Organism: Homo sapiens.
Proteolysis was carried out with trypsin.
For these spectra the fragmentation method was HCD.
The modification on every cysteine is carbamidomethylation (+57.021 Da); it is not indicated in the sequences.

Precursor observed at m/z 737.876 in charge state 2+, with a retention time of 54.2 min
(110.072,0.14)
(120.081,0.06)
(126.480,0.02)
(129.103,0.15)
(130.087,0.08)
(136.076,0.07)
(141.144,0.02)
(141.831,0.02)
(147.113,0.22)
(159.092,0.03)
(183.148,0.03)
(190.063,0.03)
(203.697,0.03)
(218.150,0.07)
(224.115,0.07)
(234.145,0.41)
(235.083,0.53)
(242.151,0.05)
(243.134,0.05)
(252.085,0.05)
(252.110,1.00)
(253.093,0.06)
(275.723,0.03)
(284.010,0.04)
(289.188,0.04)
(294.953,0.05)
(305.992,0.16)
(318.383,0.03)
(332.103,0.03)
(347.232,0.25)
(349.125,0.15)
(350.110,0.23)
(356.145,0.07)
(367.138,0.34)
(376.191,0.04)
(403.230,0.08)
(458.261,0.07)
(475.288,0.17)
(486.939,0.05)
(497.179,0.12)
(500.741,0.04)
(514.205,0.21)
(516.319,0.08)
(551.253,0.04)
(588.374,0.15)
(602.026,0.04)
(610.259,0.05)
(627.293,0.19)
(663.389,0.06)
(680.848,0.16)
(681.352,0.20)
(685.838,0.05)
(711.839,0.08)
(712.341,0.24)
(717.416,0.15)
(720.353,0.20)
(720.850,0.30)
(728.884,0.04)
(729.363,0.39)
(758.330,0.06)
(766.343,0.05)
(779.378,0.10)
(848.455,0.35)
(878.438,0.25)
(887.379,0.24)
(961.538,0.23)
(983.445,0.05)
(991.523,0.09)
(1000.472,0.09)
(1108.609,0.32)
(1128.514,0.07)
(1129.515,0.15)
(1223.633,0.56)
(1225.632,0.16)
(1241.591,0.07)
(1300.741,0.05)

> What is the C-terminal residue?
Lysine, written K.

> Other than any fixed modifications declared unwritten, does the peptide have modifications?
Nope.

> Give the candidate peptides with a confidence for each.
NHDFLMEIQLSK
Confidence: 0.99

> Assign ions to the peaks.
| m/z | ion |
|---|---|
| 110.072 | Imm-H |
| 120.081 | Imm-F |
| 129.103 | y1-H2O |
| 130.087 | y1-NH3 |
| 147.113 | y1 |
| 224.115 | a2 |
| 234.145 | y2 |
| 235.083 | b2-NH3 |
| 242.151 | IQ internal |
| 243.134 | EI internal |
| 252.110 | b2 |
| 253.093 | HD internal |
| 347.232 | y3 |
| 349.125 | b3-H2O |
| 350.110 | b3-NH3 |
| 367.138 | b3 |
| 458.261 | y4-NH3 |
| 475.288 | y4 |
| 497.179 | b4-NH3 |
| 514.205 | b4 |
| 588.374 | y5 |
| 610.259 | b5-NH3 |
| 627.293 | b5 |
| 680.848 | y11++ |
| 681.352 | y11++ iso1 |
| 717.416 | y6 |
| 729.363 | parent-NH3++ |
| 758.330 | b6 |
| 848.455 | y7 |
| 887.379 | b7 |
| 961.538 | y8 |
| 983.445 | b8-NH3 |
| 1108.609 | y9 |
| 1128.514 | b9 |
| 1223.633 | y10 |
| 1241.591 | b10 |

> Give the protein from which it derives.
Autophagy-related protein 2 homolog B (ATG2B, Q96BY7), residues 1603 to 1614.